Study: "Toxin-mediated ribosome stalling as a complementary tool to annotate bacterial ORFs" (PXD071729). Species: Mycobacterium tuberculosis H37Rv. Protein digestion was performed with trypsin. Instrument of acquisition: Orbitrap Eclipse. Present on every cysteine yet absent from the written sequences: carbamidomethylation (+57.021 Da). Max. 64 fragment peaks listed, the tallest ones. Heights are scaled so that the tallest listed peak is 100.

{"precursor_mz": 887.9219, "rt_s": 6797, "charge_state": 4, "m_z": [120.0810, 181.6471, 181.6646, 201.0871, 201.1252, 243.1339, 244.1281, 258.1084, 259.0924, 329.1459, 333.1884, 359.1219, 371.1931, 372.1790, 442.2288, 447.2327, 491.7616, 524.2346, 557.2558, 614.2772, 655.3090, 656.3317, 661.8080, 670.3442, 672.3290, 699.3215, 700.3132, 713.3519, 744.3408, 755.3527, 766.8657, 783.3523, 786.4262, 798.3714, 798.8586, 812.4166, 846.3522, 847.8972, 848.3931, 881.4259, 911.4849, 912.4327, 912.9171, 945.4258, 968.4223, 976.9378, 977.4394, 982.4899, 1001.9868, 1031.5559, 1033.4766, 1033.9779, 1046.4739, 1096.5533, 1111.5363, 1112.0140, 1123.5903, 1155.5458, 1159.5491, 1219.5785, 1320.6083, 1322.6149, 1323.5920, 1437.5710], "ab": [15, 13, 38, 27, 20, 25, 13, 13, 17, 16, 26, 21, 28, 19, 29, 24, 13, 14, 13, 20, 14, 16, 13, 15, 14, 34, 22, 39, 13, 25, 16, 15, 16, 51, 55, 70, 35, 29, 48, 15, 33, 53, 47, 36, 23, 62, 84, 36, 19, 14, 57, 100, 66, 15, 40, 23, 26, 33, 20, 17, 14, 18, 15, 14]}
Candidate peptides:
#1 AAIDAGDVVVAEESGVIEEVSADYITVM[Oxidation]HDNGTR (almost certain)
Modified residues: oxidation on M28
Calculated mass: 3547.6624 Da
Intensity explained: 66%
Bonds covered: 21 of 33
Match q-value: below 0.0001
Protein match: DNA-directed RNA polymerase subunit beta (rpoB, P9WGY9)
Residues: 634-667
Organism: Mycobacterium tuberculosis
Measured neutral mass: 3547.658 Da
Matched peaks: 1033.9779 (y18(2+) iso1) | 977.4394 (y17(2+) iso1) | 812.4166 (b9) | 1046.4739 (y9) | 976.9378 (y17(2+)) | 1033.4766 (y18(2+)) | 912.4327 (y16(2+)) | 798.3714 (y14(2+)) | 848.3931 (y15(2+) iso1) | 1111.5363 (y20(2+)) | 713.3519 (b8) | 945.4258 (y8) | 846.3522 (y7) | 699.3215 (y6) | 911.4849 (b10) | 442.2288 (b5) | 847.8972 (y15(2+)) | 371.1931 (b4) | 201.0871 (int. AE) | 333.1884 (y3) | 243.1339 (int. IE) | 447.2327 (y4) | 968.4223 (y17-NH3(2+)) | 359.1219 (int. DAGD) | 201.1252 (int. TV) | 1159.5491 (y10) | 614.2772 (b7) | 372.1790 (int. IEE) | 1322.6149 (y11) | 1219.5785 (y22(2+)) | 259.0924 (int. EE) | 881.4259 (y8-CH4SO) | 661.8080 (y11(2+)) | 244.1281 (int. SGV)